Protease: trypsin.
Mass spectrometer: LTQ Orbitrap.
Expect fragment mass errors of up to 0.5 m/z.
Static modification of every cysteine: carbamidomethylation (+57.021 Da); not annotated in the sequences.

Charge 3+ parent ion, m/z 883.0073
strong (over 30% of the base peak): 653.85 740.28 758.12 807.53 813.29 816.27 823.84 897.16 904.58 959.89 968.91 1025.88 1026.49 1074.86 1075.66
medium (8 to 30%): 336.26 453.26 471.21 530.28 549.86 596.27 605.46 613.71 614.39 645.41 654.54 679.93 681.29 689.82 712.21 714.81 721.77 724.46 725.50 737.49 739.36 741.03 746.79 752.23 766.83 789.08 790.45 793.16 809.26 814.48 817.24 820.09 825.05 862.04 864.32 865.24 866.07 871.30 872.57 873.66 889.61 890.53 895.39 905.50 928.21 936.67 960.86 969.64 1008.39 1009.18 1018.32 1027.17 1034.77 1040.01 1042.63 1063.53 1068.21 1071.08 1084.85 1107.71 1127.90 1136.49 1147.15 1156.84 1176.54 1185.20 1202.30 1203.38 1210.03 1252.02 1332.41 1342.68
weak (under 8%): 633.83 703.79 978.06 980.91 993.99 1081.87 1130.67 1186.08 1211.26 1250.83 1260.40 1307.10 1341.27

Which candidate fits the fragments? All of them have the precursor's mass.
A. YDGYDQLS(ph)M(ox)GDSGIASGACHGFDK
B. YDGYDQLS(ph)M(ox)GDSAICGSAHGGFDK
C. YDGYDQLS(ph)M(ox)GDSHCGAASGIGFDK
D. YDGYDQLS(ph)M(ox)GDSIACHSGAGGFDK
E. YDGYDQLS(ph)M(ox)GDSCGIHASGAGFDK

Select E (YDGYDQLS(ph)M(ox)GDSCGIHASGAGFDK). Matched b and y ions: 12 for A, 11 for B, 13 for C, 12 for D and 16 for E.

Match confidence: high, 98%
Peak labels: 336.26 = b3, 596.27 = b5-H2O, 653.85 = y13^2, 681.29 = y7, 714.81 = b12^2, 740.28 = y15^2, 752.23 = y8, 813.29 = y16^2, 889.61 = y9, 897.16 = y17^2, 904.58 = y18-H3PO4^2, 1025.88 = y20-H3PO4^2, 1042.63 = b20-H3PO4^2 or y11-NH3, 1071.08 = b21-H3PO4^2, 1074.86 = y20^2, 1107.71 = y21-H3PO4^2, 1185.20 = y22^2, 1250.83 = b23^2, 1341.27 = b11